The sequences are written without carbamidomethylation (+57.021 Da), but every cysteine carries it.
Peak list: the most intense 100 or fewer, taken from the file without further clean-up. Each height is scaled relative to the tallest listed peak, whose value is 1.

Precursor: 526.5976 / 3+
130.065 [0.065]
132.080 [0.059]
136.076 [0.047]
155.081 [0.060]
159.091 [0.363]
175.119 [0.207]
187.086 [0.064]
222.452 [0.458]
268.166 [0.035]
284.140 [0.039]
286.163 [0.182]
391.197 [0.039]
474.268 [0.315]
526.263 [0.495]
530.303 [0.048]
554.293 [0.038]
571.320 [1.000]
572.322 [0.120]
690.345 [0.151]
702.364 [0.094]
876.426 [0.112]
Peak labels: 175.119 y1 +R, 474.268 y4 +GLE, 571.320 y5 +P, 286.163 y5++, 702.364 y6 +M, 391.197 b3 +KFD, 690.345 b6 +VEA, 876.426 b7 +W, 554.293 y5-NH3, 155.081 int PG, 268.166 int PGL, 159.091 immonium W, 572.322 y5 iso1
Best hit: KFDVEAWMPGLER
How sure: 99%
Next best: n/a
Molecular formula: C72H108N18O20S
Intensity explained: 68%
Cleavages seen: 6 of 12
From protein: serine--tRNA ligase (KK1_038096, A0A151RDU9)

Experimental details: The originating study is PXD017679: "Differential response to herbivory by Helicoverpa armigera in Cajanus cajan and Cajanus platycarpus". The sample comes from Cajanus cajan. Protease: trypsin. Instrument of acquisition: Q Exactive HF.